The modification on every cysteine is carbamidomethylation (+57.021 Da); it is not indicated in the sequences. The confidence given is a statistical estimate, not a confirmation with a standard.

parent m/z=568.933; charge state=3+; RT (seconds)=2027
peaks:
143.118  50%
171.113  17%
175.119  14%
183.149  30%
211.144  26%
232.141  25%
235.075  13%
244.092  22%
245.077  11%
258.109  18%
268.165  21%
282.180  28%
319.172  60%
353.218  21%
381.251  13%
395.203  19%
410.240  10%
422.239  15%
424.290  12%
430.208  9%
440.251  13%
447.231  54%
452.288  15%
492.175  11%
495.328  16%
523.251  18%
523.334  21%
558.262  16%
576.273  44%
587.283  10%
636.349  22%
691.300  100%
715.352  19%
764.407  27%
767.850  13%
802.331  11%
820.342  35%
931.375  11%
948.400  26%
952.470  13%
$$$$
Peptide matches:
- GLPLAASM(+15.99)QEDEQSGR, probability 99%
Mods: oxidation on M8
Molecular formula: C68H113N21O28S
Explained intensity: 78%
Source protein: Vesicle-trafficking protein SEC22b (SEC22B, O75396)
Residues: 13-28
Protein's organism: Homo sapiens
Neutral mass: 1703.777 Da
What each peak is:
- 175.119: y1 +R
- 232.141: y2 +G
- 319.172: y3 +S
- 447.231: y4 +Q
- 576.273: y5 +E
- 691.300: y6 +D
- 820.342: y7 +E
- 948.400: y8 +Q
- 767.850: y14++
- 171.113: b2 +GL
- 268.165: b3 +P
- 381.251: b4 +L
- 452.288: b5 +A
- 430.208: y4-NH3
- 558.262: y5-H2O
- 802.331: y7-H2O
- 931.375: y8-NH3
- 143.118: a2
- 424.290: a5
- 183.149: int LP-CO
- 211.144: int LP
- 235.075: int SM(+15.99)
- 245.077: int ED
- 258.109: int QE
- 282.180: int PLA
- 353.218: int PLAA
- 440.251: int PLAAS
- 492.175: int SM(+15.99)QE
- 587.283: int PLAASM(+15.99)

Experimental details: Sample origin: Homo sapiens. Ions fragmented via HCD.